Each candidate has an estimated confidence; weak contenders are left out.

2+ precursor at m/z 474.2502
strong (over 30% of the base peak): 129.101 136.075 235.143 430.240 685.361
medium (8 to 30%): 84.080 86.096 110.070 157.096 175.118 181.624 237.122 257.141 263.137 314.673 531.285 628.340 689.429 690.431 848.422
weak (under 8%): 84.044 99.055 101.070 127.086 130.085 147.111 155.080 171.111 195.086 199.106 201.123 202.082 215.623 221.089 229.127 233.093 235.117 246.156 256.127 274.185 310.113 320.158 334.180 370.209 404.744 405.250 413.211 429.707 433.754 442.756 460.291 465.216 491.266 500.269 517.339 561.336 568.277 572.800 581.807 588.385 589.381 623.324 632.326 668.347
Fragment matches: y1 = 175.118; y4 = 430.240; y4^2 = 215.623; y5 = 531.285; y6 = 628.340; y6^2 = 314.673; y7 = 685.361; y8 = 848.422; b2 = 263.137; b3 = 320.158; y4-NH3 = 413.211; y5-H2O^2 = 257.141; y7-H2O^2 = 334.180; a2 = 235.143; int. GP-CO = 127.086; int. GP = 155.080; int. PT-CO = 171.111; int. PT = 199.106; int. YG = 221.089; int. GPT = 256.127; immonium Y = 136.075
Best match: VYGPTPTGR
Probability correct: 99%
Modified residues: none
Calculated mass: 946.4872 Da
Mass error: -1.5 ppm
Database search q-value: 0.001
Precursor neutral mass: 946.486 Da
Stretches of unproven order: P6-G8

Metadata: Sample origin: Arabidopsis thaliana. The sample: genotype: DCS2 overexpression (YFP tag); treatment: immunoprecipitation bait DCS2 (YFP tag). The protease here was trypsin. Instrument: Orbitrap Fusion, HCD.